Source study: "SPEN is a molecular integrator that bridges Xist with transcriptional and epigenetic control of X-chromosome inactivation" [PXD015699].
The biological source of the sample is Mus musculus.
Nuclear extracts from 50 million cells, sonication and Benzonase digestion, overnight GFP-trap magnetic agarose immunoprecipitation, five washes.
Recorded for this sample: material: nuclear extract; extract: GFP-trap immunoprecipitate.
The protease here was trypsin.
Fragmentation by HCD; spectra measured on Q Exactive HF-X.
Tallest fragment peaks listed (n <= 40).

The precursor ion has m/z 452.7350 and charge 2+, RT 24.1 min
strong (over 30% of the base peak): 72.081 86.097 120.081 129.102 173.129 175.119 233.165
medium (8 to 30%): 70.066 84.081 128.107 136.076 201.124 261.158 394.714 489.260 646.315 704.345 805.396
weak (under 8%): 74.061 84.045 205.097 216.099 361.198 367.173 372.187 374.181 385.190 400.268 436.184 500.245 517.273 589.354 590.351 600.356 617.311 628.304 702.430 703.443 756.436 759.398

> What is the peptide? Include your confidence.
VTSQQWR
Probability correct: 99%

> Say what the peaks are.
175.119 is y1+, 361.198 is y2+, 489.260 is y3+, 617.311 is y4+, 704.345 is y5+, 805.396 is y6+, 201.124 is b2+, 173.129 is a2+, 72.081 is immonium V, 74.061 is immonium T, 84.045 is immonium Q-NH3

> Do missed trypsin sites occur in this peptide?
None were missed.

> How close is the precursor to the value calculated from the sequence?
m/z (calc) = 452.7354; error = -0.9 ppm.

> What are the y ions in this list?
y1, y2, y3, y4, y5 and y6.

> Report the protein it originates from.
Testis-expressed protein 10 (Tex10, Q3URQ0), residues 218 to 224.